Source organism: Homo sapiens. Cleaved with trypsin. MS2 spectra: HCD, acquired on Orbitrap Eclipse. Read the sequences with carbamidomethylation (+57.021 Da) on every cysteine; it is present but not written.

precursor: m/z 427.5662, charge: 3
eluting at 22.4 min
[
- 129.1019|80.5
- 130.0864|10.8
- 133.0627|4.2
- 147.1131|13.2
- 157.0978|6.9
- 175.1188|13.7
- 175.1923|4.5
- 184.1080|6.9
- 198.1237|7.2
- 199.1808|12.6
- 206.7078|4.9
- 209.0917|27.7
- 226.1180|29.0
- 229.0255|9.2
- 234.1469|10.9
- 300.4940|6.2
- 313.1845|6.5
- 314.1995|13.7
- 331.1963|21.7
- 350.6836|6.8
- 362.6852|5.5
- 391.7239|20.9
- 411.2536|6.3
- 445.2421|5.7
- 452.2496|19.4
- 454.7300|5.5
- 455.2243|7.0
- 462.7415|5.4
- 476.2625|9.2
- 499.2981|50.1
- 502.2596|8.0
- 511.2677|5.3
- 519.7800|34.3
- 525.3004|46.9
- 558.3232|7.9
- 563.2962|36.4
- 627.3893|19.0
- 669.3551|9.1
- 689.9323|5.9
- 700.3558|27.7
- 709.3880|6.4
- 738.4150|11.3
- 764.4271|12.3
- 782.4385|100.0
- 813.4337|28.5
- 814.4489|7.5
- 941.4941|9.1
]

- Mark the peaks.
  y(1) 175.1188 | y(4) 476.2625 | y(5) 563.2962 | y(6) 700.3558 | y(6)^2+ 350.6836 | y(7) 813.4337 | y(8) 941.4941 | y(9)^2+ 519.7800 | y(8)-17^2+ 462.7415 | y(9)-17^2+ 511.2677 | b(2)-17 226.1180

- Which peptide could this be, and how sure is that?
  NKPQLHSMVAR, probability 0.99

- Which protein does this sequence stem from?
  PiggyBac transposable element-derived protein 5 (PGBD5, Q8N414), residues 317 to 327.

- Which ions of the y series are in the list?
  y1, y4, y5, y6, y7, y8 and y9.

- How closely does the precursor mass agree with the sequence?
  The calculated value is m/z 427.5679, and the resulting error is -4.0 ppm.